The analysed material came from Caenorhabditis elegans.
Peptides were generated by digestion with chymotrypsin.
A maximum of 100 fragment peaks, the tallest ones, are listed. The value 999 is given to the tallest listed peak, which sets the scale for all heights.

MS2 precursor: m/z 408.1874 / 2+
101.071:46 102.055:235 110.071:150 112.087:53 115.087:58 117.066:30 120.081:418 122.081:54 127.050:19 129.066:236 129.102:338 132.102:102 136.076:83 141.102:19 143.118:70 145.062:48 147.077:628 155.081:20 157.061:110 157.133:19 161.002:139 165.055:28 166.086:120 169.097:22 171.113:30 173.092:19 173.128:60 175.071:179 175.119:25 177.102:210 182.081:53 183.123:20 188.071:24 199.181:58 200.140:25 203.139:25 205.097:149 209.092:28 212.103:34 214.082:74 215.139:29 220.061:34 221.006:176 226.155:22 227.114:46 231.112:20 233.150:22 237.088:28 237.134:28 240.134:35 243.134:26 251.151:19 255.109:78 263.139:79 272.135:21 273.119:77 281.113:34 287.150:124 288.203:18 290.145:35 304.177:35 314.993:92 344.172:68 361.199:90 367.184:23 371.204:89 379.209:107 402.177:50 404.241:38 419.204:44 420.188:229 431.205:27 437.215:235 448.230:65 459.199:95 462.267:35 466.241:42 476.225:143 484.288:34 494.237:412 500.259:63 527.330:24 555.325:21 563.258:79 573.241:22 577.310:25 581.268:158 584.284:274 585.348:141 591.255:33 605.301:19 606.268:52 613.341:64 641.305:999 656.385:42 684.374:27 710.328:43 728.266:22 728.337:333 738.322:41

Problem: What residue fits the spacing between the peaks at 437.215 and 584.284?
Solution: The gap is 147.069, which matches phenylalanine (F), residue mass 147.068.

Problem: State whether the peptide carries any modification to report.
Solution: The answer is no.

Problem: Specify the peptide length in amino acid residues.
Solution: The peptide is 7 residues long.

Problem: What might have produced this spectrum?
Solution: SSGFRDF, probability 99%

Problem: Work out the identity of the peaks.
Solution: 112.087 immonium R-NH3, 120.081 immonium F, 147.077 a2+, 157.061 b2-H2O+, 166.086 y1+, 175.071 b2+, 214.082 b3-H2O+, 281.113 y2+, 361.199 GFR internal, 419.204 y3-H2O+, 420.188 y3-NH3+, 437.215 y3+, 448.230 SGFR internal, 476.225 GFRD internal, 584.284 y4+, 641.305 y5+, 710.328 y6-H2O+, 728.337 y6+

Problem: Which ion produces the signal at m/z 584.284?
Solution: The identity of the m/z 584.284 peak is y4+: the last 4 residues (FRDF), charge 1+.

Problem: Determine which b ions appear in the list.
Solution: b2.

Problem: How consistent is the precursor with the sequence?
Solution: m/z calculated: 408.1878. Resulting error: -0.9 ppm.

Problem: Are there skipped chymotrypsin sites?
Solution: 1 left uncut: after F4.